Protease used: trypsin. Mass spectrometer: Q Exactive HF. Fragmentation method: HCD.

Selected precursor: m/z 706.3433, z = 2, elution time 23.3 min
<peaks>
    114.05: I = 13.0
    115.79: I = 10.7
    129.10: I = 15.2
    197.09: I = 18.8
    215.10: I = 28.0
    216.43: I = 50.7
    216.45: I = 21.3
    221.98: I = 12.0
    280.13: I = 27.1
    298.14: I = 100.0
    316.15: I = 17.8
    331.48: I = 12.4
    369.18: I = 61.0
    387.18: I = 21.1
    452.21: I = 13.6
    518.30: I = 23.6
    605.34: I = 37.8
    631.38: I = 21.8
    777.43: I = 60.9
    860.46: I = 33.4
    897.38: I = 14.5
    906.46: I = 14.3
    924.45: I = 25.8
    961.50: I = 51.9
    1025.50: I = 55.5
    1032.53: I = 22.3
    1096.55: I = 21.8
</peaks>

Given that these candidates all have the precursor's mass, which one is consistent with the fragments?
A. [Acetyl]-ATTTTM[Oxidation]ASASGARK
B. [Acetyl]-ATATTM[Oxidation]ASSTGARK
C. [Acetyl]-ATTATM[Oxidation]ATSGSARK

C fits best. b and y ions with a match: 5 for A, 6 for B and 10 for C.

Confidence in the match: 0.99
Peak labels: 114.05 = b1; 129.10 = y1-H2O; 197.09 = b2-H2O; 215.10 = b2; 298.14 = b3-H2O; 316.15 = b3; 369.18 = b4-H2O; 387.18 = b4; 518.30 = y5; 605.34 = y6; 777.43 = y8; 860.46 = y9-CH4SO; 906.46 = y9-H2O; 924.45 = y9; 961.50 = y10-CH4SO; 1025.50 = y10; 1096.55 = y11